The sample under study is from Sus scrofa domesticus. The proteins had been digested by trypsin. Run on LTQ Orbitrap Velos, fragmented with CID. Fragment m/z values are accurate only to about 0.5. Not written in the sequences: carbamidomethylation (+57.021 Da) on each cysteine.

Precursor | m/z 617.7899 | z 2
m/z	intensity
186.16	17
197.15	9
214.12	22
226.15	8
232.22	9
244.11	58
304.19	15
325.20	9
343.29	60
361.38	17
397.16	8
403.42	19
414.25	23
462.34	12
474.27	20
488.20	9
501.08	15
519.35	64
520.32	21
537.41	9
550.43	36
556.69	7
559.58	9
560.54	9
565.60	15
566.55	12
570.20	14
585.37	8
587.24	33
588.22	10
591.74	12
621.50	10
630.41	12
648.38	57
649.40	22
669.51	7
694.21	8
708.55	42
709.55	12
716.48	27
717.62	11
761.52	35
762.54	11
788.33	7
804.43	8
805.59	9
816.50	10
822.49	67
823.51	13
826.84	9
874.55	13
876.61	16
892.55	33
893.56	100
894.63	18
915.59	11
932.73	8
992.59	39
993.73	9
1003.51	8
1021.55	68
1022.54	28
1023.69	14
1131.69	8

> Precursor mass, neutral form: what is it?
Take the m/z, subtract 1.00728, multiply what remains by 2, and you get 1233.565 Da.

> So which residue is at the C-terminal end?
R = arginine.

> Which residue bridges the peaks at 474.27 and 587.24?
Here the gap is 112.97, a match for leucine or isoleucine (L/I) with its residue mass of 113.08.

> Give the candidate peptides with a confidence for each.
1. NVEMLEGTEGR, 99%

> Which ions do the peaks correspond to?
186.16  a2
197.15  b2-NH3
214.12  b2
232.22  y2
325.20  b3-H2O
343.29  b3
361.38  y3
462.34  y4
474.27  b4
519.35  y5
520.32  y5 isotope
587.24  b5
588.22  b5 isotope
630.41  y6-H2O
648.38  y6
649.40  y6 isotope
716.48  b6
717.62  b6 isotope
761.52  y7
762.54  y7 isotope
874.55  b8
892.55  y8
1003.51  b9
1021.55  y9
1022.54  y9 isotope